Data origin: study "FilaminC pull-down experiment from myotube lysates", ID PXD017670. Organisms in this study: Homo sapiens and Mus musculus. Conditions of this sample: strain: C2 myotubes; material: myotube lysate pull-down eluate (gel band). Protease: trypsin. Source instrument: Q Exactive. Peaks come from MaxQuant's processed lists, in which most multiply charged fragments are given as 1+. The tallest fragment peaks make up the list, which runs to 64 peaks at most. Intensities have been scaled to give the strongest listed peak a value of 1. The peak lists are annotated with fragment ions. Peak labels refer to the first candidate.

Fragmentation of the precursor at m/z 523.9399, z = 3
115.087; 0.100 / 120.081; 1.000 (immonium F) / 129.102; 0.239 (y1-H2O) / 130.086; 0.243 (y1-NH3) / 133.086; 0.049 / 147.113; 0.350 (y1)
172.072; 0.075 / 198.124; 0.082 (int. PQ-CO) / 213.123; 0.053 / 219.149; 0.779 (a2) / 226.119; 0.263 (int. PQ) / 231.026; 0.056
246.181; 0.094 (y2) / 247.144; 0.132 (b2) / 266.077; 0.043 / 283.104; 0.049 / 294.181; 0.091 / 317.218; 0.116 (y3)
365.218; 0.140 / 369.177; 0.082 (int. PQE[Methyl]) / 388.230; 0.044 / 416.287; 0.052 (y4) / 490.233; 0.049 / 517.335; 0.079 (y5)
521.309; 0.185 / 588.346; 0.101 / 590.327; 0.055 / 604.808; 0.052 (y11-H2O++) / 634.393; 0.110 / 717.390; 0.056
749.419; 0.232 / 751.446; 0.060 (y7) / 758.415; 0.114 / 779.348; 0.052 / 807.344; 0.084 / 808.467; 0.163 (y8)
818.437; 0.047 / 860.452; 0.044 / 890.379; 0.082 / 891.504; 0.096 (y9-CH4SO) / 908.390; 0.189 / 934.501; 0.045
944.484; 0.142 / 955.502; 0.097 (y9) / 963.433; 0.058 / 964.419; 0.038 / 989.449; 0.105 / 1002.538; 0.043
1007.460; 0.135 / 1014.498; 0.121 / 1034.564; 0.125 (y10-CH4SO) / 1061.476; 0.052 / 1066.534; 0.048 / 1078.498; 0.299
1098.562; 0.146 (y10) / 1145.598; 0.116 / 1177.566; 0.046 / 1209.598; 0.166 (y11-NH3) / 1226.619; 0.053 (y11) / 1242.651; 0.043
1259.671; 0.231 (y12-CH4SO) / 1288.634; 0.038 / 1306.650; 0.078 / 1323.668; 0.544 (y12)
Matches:
- FVPQE[Methyl]M[Oxidation]GPHTVAVK - 90%
PTMs: methylation on E5 and oxidation on M6 | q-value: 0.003 | Source protein: Filamin-C (FLNC, Q14315) | Position in protein: 2278-2291 | Organism: Homo sapiens | Precursor neutral mass: 1568.798 Da